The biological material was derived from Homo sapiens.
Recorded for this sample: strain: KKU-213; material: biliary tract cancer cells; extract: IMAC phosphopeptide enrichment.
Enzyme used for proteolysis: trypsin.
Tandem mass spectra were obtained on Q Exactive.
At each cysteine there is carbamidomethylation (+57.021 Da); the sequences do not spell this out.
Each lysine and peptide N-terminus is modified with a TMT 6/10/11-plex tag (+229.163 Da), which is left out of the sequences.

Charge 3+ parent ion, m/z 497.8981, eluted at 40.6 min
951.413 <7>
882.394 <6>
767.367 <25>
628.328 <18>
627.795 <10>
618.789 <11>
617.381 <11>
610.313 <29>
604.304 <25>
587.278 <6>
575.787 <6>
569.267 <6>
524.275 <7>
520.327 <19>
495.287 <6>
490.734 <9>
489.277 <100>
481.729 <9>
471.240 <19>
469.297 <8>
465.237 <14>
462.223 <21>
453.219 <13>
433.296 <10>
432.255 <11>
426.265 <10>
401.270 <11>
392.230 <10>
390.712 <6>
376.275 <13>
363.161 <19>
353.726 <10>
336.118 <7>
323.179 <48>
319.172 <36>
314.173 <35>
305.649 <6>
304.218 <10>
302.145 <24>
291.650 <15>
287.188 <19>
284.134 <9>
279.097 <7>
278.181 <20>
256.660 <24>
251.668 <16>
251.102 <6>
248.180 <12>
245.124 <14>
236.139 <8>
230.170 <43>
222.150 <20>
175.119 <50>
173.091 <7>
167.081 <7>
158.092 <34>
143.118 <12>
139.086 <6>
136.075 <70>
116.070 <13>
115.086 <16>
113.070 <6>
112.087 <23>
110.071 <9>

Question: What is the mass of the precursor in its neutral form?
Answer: 1490.672 Da, i.e. (m/z − 1.00728) × 3.

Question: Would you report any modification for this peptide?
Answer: Yes, list phosphorylation on S3.

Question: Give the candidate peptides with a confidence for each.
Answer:
1. GRS[Phospho]DYDGIGSR: 99%

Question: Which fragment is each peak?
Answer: 112.087 is Imm-R-NH3; 136.075 is Imm-Y; 158.092 is y1-NH3; 175.119 is y1; 222.150 is b2++; 230.170 is whole tag; 236.139 is y5-H2O++; 245.124 is y2-NH3; 251.102 is DY-CO internal; 256.660 is b3-H3PO4++; 279.097 is DY internal; 287.188 is b1; 302.145 is y3-NH3; 305.649 is b3++; 314.173 is b4-H3PO4++; 319.172 is y3; 336.118 is YDG internal; 363.161 is b4++; 426.265 is b2-NH3; 432.255 is y4; 453.219 is b6-H3PO4++; 465.237 is p-H3PO4+++; 481.729 is b7-H3PO4++; 489.277 is y5; 587.278 is y6-NH3; 604.304 is y6; 767.367 is y7; 882.394 is y8; 951.413 is y9-H3PO4

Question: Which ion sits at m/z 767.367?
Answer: The peak at m/z 767.367 comes from y7, that is, the last 7 residues (YDGIGSR), charge 1+.